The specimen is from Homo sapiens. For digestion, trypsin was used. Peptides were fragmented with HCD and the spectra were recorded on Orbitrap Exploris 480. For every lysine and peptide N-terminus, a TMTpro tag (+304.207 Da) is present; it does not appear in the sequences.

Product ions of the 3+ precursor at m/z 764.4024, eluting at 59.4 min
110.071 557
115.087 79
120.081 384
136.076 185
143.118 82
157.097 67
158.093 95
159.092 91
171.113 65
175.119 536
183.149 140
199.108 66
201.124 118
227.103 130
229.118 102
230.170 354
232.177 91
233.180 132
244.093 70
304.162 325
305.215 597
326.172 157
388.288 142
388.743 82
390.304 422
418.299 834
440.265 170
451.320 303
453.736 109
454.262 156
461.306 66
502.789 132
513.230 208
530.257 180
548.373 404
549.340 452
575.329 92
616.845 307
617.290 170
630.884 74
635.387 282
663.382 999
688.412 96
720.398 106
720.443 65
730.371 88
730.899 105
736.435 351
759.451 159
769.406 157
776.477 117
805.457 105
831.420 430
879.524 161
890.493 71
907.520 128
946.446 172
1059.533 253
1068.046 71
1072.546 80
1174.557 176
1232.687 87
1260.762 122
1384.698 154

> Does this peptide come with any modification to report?
No modification to report.

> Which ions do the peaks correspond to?
m/z 175.119: y(1)
m/z 304.162: y(2)
m/z 530.257: y(4)
m/z 617.290: y(5)
m/z 730.371: y(6)
m/z 831.420: y(7)
m/z 946.446: y(8)
m/z 1059.533: y(9)
m/z 1174.557: y(10)
m/z 1384.698: y(12)
m/z 776.477: b(4)
m/z 388.743: b(4)^2+
m/z 907.520: b(5)
m/z 454.262: b(5)^2+
m/z 502.789: b(6)^2+
m/z 1232.687: b(8)
m/z 616.845: b(8)^2+
m/z 730.899: b(10)^2+
m/z 158.093: y(1)-17
m/z 513.230: y(4)-17
m/z 575.329: b(2)-17
m/z 688.412: b(3)-17
m/z 759.451: b(4)-17
m/z 890.493: b(5)-17
m/z 879.524: a(5)
m/z 326.172: int(PID)
m/z 305.215: cleaved tag

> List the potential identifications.
* RMLAMPIDLDTLSPEER [very high]

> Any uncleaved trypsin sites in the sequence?
1 found, after R1.

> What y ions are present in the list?
y1, y2, y4, y5, y6, y7, y8, y9, y10 and y12.

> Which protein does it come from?
Large ribosomal subunit protein mL55 (MRPL55, Q7Z7F7), residues 73 to 89.